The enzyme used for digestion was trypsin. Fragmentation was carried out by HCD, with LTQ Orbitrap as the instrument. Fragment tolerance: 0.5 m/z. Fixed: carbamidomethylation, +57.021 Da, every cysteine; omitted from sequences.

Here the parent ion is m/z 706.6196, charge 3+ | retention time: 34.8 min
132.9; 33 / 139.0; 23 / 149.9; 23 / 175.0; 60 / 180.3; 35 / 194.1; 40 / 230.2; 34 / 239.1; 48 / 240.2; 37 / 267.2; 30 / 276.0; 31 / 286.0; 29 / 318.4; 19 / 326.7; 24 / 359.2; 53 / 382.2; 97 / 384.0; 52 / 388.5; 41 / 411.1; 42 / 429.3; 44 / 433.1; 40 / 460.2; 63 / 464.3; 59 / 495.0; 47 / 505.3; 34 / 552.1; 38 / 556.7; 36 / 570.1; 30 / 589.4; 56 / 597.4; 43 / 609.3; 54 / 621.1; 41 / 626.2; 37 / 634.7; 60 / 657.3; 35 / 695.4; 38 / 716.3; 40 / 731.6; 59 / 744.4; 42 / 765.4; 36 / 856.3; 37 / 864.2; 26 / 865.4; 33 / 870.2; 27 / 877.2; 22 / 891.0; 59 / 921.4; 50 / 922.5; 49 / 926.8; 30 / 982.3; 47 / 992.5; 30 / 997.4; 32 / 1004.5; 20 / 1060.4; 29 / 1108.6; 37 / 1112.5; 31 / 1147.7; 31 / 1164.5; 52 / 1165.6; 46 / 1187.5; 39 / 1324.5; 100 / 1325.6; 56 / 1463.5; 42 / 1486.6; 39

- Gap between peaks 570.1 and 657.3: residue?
  Gap: 87.2 | Match: serine (S) | Residue mass: 87.0

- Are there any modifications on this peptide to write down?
  None to report.

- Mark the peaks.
  175.0  y1
276.0  y2
139.0  y2^2
589.4  y5
921.4  y8
1164.5  y11
1324.5  y12
731.6  y13^2
926.8  y17^2
267.2  b2
382.2  b3
570.1  b5
286.0  b5^2
657.3  b6
765.4  b14^2
239.1  a2
864.2  y7 or b16-NH3^2
1165.6  y11 iso1
1325.6  y12 iso1

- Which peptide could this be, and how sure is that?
  HEDGMSHCGGEGCDTIVTR - confident

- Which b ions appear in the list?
  b2, b3, b5, b6 and b14.

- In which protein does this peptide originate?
  Laminin subunit beta-1b precursor (lamb1b, F1REL9), residues 1400 to 1418.

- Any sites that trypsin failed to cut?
  It has none.